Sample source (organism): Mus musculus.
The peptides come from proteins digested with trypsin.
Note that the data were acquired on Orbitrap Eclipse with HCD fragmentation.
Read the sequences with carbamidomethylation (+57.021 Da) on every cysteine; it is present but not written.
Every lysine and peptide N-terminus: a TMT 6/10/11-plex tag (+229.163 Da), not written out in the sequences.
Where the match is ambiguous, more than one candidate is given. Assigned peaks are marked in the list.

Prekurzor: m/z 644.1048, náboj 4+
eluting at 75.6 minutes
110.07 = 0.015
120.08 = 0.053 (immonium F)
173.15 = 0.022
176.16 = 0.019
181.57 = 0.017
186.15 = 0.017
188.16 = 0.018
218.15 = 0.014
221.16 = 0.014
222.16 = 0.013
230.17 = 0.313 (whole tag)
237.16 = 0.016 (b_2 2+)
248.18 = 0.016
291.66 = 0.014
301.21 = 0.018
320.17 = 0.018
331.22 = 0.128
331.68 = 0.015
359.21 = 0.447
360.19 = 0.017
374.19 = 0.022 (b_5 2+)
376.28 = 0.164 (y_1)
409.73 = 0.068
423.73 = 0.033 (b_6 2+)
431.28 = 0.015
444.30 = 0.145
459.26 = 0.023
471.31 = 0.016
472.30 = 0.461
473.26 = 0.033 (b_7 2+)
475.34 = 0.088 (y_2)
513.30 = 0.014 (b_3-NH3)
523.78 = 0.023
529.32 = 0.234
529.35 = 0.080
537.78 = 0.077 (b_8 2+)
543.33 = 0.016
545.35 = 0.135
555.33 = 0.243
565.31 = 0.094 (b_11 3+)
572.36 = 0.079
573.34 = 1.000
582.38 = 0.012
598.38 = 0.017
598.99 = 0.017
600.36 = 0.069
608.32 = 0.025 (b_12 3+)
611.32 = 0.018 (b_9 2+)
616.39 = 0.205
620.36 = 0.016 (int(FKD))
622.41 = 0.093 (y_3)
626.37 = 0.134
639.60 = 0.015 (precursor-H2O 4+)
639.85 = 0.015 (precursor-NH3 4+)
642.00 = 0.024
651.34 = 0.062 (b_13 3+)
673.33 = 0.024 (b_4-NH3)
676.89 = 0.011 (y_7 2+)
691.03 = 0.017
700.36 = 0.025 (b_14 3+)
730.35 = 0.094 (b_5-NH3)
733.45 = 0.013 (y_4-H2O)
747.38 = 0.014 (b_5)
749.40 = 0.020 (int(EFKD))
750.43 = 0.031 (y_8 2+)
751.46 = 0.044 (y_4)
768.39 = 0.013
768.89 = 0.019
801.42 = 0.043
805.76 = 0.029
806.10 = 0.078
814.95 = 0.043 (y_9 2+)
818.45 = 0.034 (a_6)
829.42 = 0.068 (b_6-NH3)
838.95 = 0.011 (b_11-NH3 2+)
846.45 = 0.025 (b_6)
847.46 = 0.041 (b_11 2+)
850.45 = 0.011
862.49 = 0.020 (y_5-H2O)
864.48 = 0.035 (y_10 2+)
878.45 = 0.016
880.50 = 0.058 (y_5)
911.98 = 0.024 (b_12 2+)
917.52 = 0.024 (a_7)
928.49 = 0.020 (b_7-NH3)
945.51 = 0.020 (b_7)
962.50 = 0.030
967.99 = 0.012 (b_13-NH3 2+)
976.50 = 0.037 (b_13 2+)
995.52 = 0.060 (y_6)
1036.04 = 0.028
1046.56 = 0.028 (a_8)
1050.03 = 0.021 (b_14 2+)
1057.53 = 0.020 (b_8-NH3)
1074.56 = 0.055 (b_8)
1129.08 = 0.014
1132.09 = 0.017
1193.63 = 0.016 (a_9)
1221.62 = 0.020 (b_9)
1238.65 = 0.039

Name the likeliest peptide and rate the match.
#1 SRGCGVVEFKDEEFVK - 99%

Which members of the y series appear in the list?
y1, y2, y3, y4, y5, y6, y7, y8, y9 and y10.

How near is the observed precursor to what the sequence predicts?
m/z (calc) = 644.1055; error = -1.0 ppm.

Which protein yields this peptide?
Myelin expression factor 2 (Myef2, Q8C854), residues 131 to 146.

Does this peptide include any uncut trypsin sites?
Missed cleavages: 2; C-terminal to R2 and K10.